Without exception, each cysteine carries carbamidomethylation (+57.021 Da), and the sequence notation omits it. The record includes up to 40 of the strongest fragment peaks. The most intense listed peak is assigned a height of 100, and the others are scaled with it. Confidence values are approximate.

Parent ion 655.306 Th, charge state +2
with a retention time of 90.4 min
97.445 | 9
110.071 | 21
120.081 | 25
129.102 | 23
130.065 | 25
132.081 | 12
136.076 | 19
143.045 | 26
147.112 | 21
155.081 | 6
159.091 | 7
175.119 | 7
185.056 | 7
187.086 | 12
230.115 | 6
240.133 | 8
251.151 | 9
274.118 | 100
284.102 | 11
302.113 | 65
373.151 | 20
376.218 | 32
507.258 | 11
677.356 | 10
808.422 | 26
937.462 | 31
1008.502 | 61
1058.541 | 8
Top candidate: DWAESTLMTQK - very high
PTMs: none; Molecular formula: C56H88N14O20S; Share of listed intensity explained: 67%; Cleavages seen: 6 of 10; Precursor neutral mass: 1308.597 Da; Residues whose order the peaks leave open: D1-W2, S5-L7, T9-Q10
Interpreted peaks: [(129.102, "y1-H2O"), (147.112, "y1"), (159.091, "immonium W"), (230.115, "int. TQ"), (274.118, "a2"), (284.102, "b2-H2O"), (302.113, "b2"), (373.151, "b3"), (376.218, "y3"), (507.258, "y4"), (808.422, "y7"), (937.462, "y8"), (1008.502, "y9")]

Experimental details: Proteolytic enzyme: trypsin. Acquired on Q Exactive Plus.